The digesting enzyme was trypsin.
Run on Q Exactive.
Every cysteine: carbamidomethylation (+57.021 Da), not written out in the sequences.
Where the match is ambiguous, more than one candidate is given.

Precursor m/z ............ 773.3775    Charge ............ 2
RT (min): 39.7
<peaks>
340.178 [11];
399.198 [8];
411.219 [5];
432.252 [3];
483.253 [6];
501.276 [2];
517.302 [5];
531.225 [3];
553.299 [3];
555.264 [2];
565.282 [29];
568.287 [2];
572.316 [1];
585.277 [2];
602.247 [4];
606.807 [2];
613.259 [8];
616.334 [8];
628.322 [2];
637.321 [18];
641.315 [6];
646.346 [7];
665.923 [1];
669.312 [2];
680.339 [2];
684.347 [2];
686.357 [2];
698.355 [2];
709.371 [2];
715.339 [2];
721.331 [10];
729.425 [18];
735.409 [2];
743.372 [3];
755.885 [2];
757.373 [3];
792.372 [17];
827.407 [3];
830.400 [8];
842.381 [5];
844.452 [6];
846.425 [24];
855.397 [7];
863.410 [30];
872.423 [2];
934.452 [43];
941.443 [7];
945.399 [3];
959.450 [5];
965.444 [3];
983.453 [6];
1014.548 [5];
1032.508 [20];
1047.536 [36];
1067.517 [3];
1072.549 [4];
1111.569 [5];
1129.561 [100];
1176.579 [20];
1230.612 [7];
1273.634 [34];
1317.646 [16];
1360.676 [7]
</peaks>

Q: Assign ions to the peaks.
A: y4 517.30, y5 +E 646.35, y7 +AE 846.43, y8 +W 1032.51, y9 +P 1129.56, y9^2 565.28, y10 +T 1230.61, y11 +S 1317.65, y6-18 757.37, y10-18^2 606.81

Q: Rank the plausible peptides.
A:
#1 DLSTPWAEEIEQK (confidence 99%)

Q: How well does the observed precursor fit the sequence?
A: The error is +3.0 ppm relative to the theoretical m/z of 773.3752.